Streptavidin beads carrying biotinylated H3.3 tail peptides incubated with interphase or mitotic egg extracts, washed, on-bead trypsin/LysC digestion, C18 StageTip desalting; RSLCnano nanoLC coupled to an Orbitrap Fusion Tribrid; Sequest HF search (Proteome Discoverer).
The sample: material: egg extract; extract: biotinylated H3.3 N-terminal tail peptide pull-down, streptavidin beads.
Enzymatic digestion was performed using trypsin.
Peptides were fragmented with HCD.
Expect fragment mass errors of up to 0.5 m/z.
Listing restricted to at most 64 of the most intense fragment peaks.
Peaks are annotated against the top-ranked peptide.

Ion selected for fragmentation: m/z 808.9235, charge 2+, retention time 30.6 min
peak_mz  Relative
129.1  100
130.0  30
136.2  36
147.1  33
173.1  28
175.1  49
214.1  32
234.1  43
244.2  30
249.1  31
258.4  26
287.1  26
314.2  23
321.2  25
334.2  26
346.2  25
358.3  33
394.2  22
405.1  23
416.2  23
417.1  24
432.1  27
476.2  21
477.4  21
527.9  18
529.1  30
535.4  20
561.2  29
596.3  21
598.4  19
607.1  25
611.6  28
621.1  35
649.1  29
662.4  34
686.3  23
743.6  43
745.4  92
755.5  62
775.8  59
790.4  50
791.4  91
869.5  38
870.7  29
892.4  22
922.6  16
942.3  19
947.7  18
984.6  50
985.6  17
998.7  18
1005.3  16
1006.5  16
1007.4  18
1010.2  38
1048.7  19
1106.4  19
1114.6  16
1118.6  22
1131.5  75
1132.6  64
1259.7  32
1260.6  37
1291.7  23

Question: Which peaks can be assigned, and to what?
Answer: 175.1 (y1 +R), 416.2 (y3 +LK), 755.5 (y6 +PEI), 869.5 (y7 +N), 984.6 (y8 +D), 1131.5 (y9 +F), 1259.7 (y10 +Q), 173.1 (b2 +AT), 287.1 (b3 +N), 358.3 (b4 +A), 1114.6 (y9-17), 985.6 (y8 iso1), 1132.6 (y9 iso1)

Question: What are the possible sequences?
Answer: ATNAQFDNPEILKR
Reliability: high, 99%

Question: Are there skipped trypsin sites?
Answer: 1, C-terminal to K13.

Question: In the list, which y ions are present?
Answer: y1, y3, y6, y7, y8, y9 and y10.